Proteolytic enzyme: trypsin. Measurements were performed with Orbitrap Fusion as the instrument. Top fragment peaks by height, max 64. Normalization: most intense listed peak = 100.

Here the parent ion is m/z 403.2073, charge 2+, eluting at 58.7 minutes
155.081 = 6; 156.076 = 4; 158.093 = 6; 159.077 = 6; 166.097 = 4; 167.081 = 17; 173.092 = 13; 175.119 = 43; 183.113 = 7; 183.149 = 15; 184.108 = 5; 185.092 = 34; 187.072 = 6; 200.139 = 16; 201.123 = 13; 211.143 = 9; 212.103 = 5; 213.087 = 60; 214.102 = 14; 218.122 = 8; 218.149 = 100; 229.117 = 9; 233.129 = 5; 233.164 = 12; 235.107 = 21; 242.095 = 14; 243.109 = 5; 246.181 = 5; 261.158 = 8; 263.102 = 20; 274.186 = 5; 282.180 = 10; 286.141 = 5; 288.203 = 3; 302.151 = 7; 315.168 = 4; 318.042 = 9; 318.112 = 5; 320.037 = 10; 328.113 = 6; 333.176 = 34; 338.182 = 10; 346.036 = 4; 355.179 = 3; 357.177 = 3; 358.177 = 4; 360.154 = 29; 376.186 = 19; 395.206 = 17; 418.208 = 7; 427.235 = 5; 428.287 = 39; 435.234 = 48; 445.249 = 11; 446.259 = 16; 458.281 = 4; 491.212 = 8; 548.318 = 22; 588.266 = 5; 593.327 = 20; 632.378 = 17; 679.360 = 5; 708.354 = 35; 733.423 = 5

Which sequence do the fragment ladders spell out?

Neutral mass 804.400 Da (precursor m/z 403.2073, 2+).

For the y series, read from the C-terminus and start from water plus a proton (19.018):
y2 218.149: +199.131 = a gap that could be A + K
y3 333.176: +115.027 = D
y4 446.259: +113.083 = L/I
y5 593.327: +147.068 = F
y6 708.354: +115.027 = D
MH+ minus the last y ion: 97.05 = P

b-ion series, N-terminus onward, starting at 1.007 (a proton):
b2 213.087: +212.080 = a gap that could be D + P
b3 360.154: +147.067 = F
b5 588.266: +228.112 = a gap that could be D + L/I, or E + V, or M + P
MH+ minus water minus the last b ion: 199.13 = a gap that could be A + K

Result: PDFLD<gap 199.131>, incomplete where a mass is shown. Any L could be I.

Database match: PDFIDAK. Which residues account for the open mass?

- AK: calculated 199.132, observed 199.131
Peptide mass: 804.402 Da (calculated).

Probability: 98%
Peak labels:
| m/z | ion |
|---|---|
| 218.149 | y(2) |
| 213.087 | b(2) |
| 708.354 | y(6) |
| 185.092 | a(2) |
| 333.176 | y(3) |
| 360.154 | b(3) |
| 593.327 | y(5) |
| 376.186 | internal DFI |
| 446.259 | y(4) |
| 200.139 | y(2)-H2O |
| 201.123 | y(2)-NH3 |
| 491.212 | internal DFID |
| 588.266 | b(5) |
| 315.168 | y(3)-H2O |